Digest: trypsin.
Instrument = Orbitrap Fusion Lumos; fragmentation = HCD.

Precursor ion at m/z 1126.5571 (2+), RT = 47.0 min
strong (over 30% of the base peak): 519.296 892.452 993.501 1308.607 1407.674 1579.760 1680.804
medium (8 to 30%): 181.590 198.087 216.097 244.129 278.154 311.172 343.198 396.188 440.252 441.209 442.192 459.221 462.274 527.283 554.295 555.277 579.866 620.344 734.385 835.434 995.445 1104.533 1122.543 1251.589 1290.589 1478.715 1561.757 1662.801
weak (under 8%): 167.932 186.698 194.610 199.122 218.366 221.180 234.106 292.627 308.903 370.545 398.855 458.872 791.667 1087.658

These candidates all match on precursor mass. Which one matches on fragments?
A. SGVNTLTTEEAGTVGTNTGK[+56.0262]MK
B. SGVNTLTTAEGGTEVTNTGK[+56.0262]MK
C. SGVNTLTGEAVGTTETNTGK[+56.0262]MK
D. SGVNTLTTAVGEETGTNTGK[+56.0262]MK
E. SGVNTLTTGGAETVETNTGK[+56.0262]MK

Option D, SGVNTLTTAVGEETGTNTGK[+56.0262]MK. Matched b and y fragment ions: 12 for A, 12 for B, 10 for C, 17 for D and 11 for E.

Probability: 0.90
Matched peaks: 198.09 -> int NT-H2O, 216.10 -> int NT, 244.13 -> b3, 278.15 -> y2, 343.20 -> int TGK[+56.0262], 441.21 -> b5-H2O, 442.19 -> b5-NH3, 459.22 -> b5, 462.27 -> y3, 519.30 -> y4, 554.30 -> b6-H2O, 555.28 -> b6-NH3, 620.34 -> y5, 734.39 -> y6, 835.43 -> y7, 892.45 -> y8, 993.50 -> y9, 1104.53 -> y10-H2O, 1122.54 -> y10, 1251.59 -> y11, 1290.59 -> y12-H2O, 1308.61 -> y12, 1407.67 -> y13, 1478.72 -> y14, 1561.76 -> y15-H2O, 1579.76 -> y15, 1662.80 -> y16-H2O, 1680.80 -> y16